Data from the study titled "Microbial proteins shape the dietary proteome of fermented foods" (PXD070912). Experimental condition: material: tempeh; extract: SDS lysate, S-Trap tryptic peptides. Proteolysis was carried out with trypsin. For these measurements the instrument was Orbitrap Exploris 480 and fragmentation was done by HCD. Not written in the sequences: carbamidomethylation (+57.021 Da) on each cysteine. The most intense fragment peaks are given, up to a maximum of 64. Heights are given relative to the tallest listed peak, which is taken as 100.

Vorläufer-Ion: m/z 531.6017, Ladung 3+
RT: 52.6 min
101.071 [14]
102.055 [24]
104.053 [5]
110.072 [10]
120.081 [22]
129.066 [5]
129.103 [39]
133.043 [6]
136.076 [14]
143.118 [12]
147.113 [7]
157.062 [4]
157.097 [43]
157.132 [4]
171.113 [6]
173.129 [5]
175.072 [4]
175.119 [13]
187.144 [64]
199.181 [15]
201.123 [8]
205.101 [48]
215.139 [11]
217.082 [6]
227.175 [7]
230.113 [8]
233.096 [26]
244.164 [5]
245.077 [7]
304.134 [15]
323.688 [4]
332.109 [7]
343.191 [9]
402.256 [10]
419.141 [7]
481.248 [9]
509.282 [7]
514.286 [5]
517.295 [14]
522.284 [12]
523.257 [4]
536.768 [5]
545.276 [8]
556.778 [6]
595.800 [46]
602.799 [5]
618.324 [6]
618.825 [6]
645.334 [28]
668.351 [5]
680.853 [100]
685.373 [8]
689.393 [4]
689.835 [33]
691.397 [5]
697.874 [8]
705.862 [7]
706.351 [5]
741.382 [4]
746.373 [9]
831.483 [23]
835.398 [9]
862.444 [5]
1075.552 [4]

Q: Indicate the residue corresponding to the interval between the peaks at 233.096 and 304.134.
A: The separation is 71.038, consistent with alanine (A) at residue mass 71.037.

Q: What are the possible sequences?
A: TMAVTQFEPADARR
ID confidence: 99%
Alternatives: none

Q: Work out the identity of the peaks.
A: 175.119 y1; 402.256 y3; 685.373 y6; 343.191 y6 2+; 481.248 y8 2+; 545.276 y9 2+; 595.800 y10 2+; 645.334 y11 2+; 680.853 y12 2+; 746.373 y13 2+; 233.096 b2; 304.134 b3; 668.351 y6-NH3; 536.768 y9-NH3 2+; 205.101 a2; 143.118 AV-CO internal; 171.113 AV internal; 173.129 VT-CO internal; 201.123 VT internal; 230.113 TQ internal; 101.071 Imm-Q; 102.055 Imm-E; 104.053 Imm-M; 120.081 Imm-F